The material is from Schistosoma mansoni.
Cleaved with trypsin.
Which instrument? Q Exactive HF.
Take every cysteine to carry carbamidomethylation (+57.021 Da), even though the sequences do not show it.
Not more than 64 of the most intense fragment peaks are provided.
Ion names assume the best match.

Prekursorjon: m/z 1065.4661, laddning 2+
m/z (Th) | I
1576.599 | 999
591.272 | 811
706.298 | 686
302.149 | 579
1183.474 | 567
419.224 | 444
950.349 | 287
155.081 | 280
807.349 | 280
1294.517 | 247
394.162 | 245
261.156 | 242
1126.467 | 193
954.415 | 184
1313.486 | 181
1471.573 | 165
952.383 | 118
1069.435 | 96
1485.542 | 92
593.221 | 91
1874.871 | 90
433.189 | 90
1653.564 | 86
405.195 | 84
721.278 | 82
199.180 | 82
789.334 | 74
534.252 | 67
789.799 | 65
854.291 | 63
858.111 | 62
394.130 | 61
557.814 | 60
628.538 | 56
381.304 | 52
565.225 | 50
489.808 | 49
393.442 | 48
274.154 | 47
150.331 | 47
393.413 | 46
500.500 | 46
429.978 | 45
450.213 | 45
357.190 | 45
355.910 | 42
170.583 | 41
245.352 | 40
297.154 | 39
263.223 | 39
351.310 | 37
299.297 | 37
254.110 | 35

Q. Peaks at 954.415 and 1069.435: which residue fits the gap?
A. The interval measures 115.020 and matches aspartate (D), residue mass 115.027.

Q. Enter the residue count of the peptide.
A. Residues: 21.

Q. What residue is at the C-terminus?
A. Lysine, K.

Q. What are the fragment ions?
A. 155.081 int PG, 199.180 a2, 261.156 y3, 302.149 int PGF, 419.224 y5, 433.189 int PGFM, 534.252 y6, 591.272 y7, 593.221 int PGFMC, 706.298 y8, 721.278 int PGFMCQ, 789.334 y9-H2O, 807.349 y9, 952.383 y19(2+), 954.415 y10, 1069.435 y11, 1126.467 y12, 1183.474 y13, 1294.517 y14-NH3, 1471.573 y15

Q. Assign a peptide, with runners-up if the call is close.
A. IIPGFMCQGGDFTN(+0.98)GDGTGGK (99%)

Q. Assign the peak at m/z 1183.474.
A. Ion: y13. m/z: 1183.474. Corresponds to the last 13 residues (GGDFTNGDGTGGK), charge 1+.